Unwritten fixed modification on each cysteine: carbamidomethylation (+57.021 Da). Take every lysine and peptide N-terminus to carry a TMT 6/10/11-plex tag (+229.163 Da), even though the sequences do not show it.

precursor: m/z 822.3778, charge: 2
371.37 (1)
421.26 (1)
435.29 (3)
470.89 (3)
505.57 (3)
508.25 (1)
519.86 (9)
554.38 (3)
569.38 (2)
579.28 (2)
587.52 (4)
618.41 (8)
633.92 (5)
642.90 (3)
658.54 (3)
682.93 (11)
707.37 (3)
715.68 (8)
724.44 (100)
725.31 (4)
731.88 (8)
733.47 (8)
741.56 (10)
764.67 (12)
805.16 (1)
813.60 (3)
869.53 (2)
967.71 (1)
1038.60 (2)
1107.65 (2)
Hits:
  KAT[+79.9663]QAS[+79.9663]QEY (99%)
Mods: phosphorylation on T3 and phosphorylation on S6; Formula: C59[13C]8H110N14[15N]2O27P2; Theoretical neutral mass: 1642.7411 Da; Precursor mass error: -0.0 ppm; Backbone bonds with an ion: 4 of 8; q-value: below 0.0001; Species: Homo sapiens; Stretches of unproven order: T3-Q4, S6-Y9
Explained peaks: 435.29 is b4-98(2+) | 470.89 is b5-98(2+) | 508.25 is y4-98 | 519.86 is b5(2+) | 554.38 is b6-98(2+) | 579.28 is y5-98 | 587.52 is b1 | 618.41 is b7-98(2+) | 658.54 is b2 | 682.93 is b8-98(2+) | 707.37 is y6-98 | 741.56 is b3-98 | 813.60 is prec-18(2+) | 869.53 is b4-98 | 967.71 is b4 | 1038.60 is b5 | 1107.65 is b6-98

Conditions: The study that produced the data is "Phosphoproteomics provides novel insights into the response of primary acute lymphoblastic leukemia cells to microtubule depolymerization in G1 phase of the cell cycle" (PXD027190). The sample analysed here came from Homo sapiens. Proteins were subjected to digestion with trypsin. Mass spectrometer: Orbitrap Fusion Lumos. Low-resolution MS/MS; allow 0.5 m/z on fragment masses.